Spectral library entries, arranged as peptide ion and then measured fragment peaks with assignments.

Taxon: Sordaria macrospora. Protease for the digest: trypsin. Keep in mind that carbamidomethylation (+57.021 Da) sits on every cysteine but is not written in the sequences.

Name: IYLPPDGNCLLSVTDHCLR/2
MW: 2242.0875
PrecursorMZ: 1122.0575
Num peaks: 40
175.119 4 y1
183.149 3 int. LP-CO
211.144 3 int. LP
249.159 19 a2
277.154 33 b2
310.140 9 int. PPD
390.236 3 b3
448.231 4 y3
481.204 3 int. PPDGN
585.293 36 y4
641.229 1 int. PPDGNC
700.317 3 y5
754.315 3
773.367 3
801.365 14 y6
867.402 5
870.406 2 y15-NH3++
879.416 7
900.433 6 y7
918.929 8 y16-NH3++
927.438 27 y16++
927.932 100
928.420 7
984.484 5
987.461 14 y8
1053.492 2
1100.559 12 y9
1213.630 5 y10
1269.590 8
1270.583 8
1374.655 4
1544.748 7 y13
1545.730 10
1660.737 3
1756.826 6 y15
1757.812 17
1835.801 4
1852.903 5
1853.870 23 y16
1854.811 3
How sure: 0.90

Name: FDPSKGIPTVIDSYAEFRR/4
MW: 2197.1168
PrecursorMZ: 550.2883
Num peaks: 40
171.112 7 int. GI
175.119 12 y1
181.097 5
185.092 7 int. PS
185.165 5
191.118 9
201.123 24 int. TV
216.135 10 int. SK
217.097 29
229.118 11 int. ID
235.107 32 a2
263.103 23 b2
313.187 14 int. PSK
370.208 9 int. PSKG
455.297 15
464.735 27 y7++
483.290 15 int. PSKGI
526.287 6 int. PTVID
632.299 5 b6
661.341 7 y5-NH3
723.383 12
724.386 24
745.389 8 b7
807.419 7
809.443 6
871.421 11
911.458 5
928.456 10 y7
1026.451 5 y8-NH3
1043.497 28 y8
1139.530 5
1156.570 38 y9
1255.639 27 y10
1356.688 27 y11
1366.667 8
1435.732 18 y12-H2O
1453.741 100 y12
1566.811 6 y13
1623.844 43 y14
1837.965 16
How sure: 0.99